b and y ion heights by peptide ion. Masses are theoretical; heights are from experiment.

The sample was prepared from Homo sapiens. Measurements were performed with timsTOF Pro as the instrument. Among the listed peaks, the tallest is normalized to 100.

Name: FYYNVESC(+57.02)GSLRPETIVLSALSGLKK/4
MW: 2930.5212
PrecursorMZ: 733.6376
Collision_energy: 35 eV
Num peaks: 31
275.208 31 y2
311.139 51 b2
323.218 46 y6^2
388.292 100 y3
445.313 30 y4
458.795 61 y9^2
474.202 42 b3
532.345 90 y5
588.245 41 b4
645.429 60 y6
687.314 35 b5
716.466 45 y7
728.443 36 y14^2
738.832 35 b12^2
803.499 66 y8
806.493 65 y15^2
816.356 34 b6
863.035 72 y16^2
902.404 43 b15^2
903.388 22 b7
916.583 27 y9
935.062 67 y18^2
958.946 41 b16^2
1008.480 20 b17^2
1015.077 46 y19^2
1015.651 35 y10
1058.593 66 y20^2
1123.115 45 y21^2
1128.735 46 y11
1172.649 19 y22^2
1229.670 46 y23^2

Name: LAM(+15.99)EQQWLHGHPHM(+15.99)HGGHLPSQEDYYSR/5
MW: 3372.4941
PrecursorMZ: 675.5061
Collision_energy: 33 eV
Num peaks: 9
425.214 51 y3
461.206 64 b4
588.278 32 y4
703.305 100 y5
832.347 39 y6
933.420 43 b15^2
1013.945 46 y17^2
1047.438 32 y8
1144.491 90 y9

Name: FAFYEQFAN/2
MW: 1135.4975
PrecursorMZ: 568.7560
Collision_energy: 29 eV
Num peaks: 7
219.113 73 b2
366.181 65 b3
529.245 65 b4
658.287 89 b5
786.346 87 b6
933.414 70 b7
1004.451 100 b8

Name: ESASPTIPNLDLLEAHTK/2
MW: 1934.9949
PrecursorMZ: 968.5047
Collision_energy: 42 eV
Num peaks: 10
288.119 83 b3
375.151 100 b4
456.257 74 y4
573.251 71 b6
585.299 64 y5
686.336 97 b7
698.383 30 y6
811.467 66 y7
1153.621 52 y10
1250.674 42 y11

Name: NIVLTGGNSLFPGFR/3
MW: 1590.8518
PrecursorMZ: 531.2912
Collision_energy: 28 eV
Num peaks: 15
228.134 59 b2
238.634 62 y4^2
322.187 40 y2
327.203 18 b3
379.209 75 y3
476.262 100 y4
598.356 46 b6
623.330 68 y5
655.377 38 b7
736.414 89 y6
769.420 20 b8
823.446 16 y7
856.452 39 b9
937.489 17 y8
1051.532 6 y10

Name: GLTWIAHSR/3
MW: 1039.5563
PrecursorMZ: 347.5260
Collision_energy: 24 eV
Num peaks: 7
262.151 100 y2
292.169 100 y5^2
385.209 55 y6^2
399.210 91 y3
470.247 88 y4
583.331 34 y5
769.410 45 y6

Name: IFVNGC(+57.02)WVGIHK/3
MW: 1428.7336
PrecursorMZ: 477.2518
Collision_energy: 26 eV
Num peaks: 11
284.172 68 y2
360.228 33 b3
450.231 11 y7^2
454.277 100 y4
553.346 64 y5
585.298 43 y10^2
691.323 20 b6
739.425 91 y6
956.477 30 y8
1070.520 48 y9
1169.588 44 y10

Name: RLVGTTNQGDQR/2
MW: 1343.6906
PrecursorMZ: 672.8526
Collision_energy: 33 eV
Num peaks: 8
303.178 100 y2
603.284 74 y5
628.378 61 b6
742.421 55 b7
870.479 24 b8
1042.528 23 b10
1075.513 10 y10
1188.597 47 y11

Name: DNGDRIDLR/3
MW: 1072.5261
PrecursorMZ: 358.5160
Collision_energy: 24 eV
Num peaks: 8
288.203 35 y2
336.711 100 y5^2
394.225 69 y6^2
403.230 96 y3
422.735 58 y7^2
479.757 69 y8^2
516.314 65 y4
671.311 80 b6